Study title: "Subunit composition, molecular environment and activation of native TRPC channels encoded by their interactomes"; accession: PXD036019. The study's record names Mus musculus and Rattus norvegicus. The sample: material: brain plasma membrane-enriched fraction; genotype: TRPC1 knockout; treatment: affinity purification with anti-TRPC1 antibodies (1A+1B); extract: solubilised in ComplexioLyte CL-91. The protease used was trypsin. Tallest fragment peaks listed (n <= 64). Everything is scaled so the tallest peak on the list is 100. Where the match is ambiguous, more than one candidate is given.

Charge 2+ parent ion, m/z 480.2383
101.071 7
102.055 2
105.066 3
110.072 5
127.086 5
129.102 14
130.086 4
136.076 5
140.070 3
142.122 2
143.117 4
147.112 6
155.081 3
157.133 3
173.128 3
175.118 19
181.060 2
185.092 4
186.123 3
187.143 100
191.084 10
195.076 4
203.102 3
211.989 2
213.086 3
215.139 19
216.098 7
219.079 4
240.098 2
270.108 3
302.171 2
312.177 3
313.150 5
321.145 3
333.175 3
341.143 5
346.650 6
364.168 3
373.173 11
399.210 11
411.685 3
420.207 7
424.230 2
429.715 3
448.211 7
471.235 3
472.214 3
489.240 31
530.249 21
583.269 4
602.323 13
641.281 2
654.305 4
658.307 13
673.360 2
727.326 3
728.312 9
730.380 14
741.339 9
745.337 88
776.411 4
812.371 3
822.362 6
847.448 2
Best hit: TLSQMSHR - confident
Chemical formula: C38H66N14O13S
Theoretical neutral mass: 958.4654 Da
Precursor error: -3.5 ppm
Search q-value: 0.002
Measured neutral mass: 958.462 Da
Stretches of unproven order: none
Assignments:
101.071 7 immonium Q
102.055 2 ?
105.066 3 ?
110.072 5 immonium H
127.086 5 ?
129.102 14 ?
130.086 4 ?
136.076 5 ?
140.070 3 ?
142.122 2 ?
143.117 4 ?
147.112 6 ?
155.081 3 ?
157.133 3 ?
173.128 3 ?
175.118 19 y(1)
181.060 2 ?
185.092 4 ?
186.123 3 ?
187.143 100 a(2)
191.084 10 internal-MS-CO
195.076 4 ?
203.102 3 ?
211.989 2 ?
213.086 3 ?
215.139 19 b(2)
216.098 7 internal-SQ
219.079 4 internal-MS
240.098 2 ?
270.108 3 ?
302.171 2 b(3)
312.177 3 y(2)
313.150 5 ?
321.145 3 y(5)-NH3(2+)
333.175 3 ?
341.143 5 ?
346.650 6 ?
364.168 3 y(6)-H2O(2+)
373.173 11 y(6)(2+)
399.210 11 y(3)
411.685 3 ?
420.207 7 ?
424.230 2 ?
429.715 3 y(7)(2+)
448.211 7 ?
471.235 3 precursor-H2O(2+)
472.214 3 ?
489.240 31 ?
530.249 21 y(4)
583.269 4 ?
602.323 13 ?
641.281 2 y(5)-NH3
654.305 4 ?
658.307 13 y(5)
673.360 2 ?
727.326 3 y(6)-H2O
728.312 9 y(6)-NH3
730.380 14 ?
741.339 9 ?
745.337 88 y(6)
776.411 4 ?
812.371 3 ?
822.362 6 ?
847.448 2 ?